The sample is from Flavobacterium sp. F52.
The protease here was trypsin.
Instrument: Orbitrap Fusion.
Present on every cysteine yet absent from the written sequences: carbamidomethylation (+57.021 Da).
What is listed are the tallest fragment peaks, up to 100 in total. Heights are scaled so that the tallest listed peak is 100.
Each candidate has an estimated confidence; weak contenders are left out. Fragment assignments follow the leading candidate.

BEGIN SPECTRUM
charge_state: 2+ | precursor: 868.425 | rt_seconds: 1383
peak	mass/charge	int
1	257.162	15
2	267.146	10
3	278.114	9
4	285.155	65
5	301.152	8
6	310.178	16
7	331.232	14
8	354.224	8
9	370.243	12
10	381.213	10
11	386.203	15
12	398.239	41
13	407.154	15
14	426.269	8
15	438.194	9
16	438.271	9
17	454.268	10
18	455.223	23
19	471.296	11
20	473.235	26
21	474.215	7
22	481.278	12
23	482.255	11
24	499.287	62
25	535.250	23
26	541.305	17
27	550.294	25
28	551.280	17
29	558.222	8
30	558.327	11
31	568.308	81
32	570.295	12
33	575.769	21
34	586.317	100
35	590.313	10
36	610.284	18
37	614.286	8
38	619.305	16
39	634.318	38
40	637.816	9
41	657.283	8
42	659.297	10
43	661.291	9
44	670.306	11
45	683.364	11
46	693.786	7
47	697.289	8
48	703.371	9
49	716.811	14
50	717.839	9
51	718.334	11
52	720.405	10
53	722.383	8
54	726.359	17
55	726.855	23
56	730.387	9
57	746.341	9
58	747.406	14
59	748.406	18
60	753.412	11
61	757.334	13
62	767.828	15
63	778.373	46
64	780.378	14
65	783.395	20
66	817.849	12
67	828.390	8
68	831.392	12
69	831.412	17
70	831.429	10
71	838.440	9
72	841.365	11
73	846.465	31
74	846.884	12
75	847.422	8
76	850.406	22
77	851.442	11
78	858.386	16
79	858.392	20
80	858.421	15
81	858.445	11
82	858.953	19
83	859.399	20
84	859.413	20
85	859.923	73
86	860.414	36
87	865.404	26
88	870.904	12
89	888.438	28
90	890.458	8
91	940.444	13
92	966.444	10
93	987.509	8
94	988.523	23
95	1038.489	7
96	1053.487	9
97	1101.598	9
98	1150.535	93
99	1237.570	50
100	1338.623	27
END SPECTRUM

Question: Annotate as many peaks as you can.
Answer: 310.178 is y2 +YK; 778.373 is y6; 865.404 is y7 +S; 966.444 is y8 +T; 1053.487 is y9 +S; 1150.535 is y10 +P; 575.769 is y10^2; 1237.570 is y11 +S; 1338.623 is y12 +T; 726.359 is y13^2 +I; 285.155 is b3 +GNL; 398.239 is b4 +I; 499.287 is b5 +T; 586.317 is b6 +S; 683.364 is b7 +P; 535.250 is y4-NH3; 610.284 is y11-H2O^2; 661.291 is y12-NH3^2; 717.839 is y13-NH3^2; 831.412 is y15-NH3^2; 267.146 is b3-H2O; 381.213 is b4-NH3; 481.278 is b5-H2O; 482.255 is b5-NH3; 568.308 is b6-H2O; 257.162 is a3; 370.243 is a4; 471.296 is a5; 558.327 is a6; 859.413 is precursor-H2O^2; 859.923 is precursor-NH3^2; 726.855 is y13^2 iso1

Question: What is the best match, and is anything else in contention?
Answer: GNLITSPSTSPENQYK
Certainty: 0.99
Runners-up: none close
Probable second peptide in the scan: KYNEVLVGQNEELAK, charge 2, m/z 867.45; its peaks: 331.232 is y3; 634.318 is b5; 747.406 is b6; 888.438 is y8; 987.509 is y9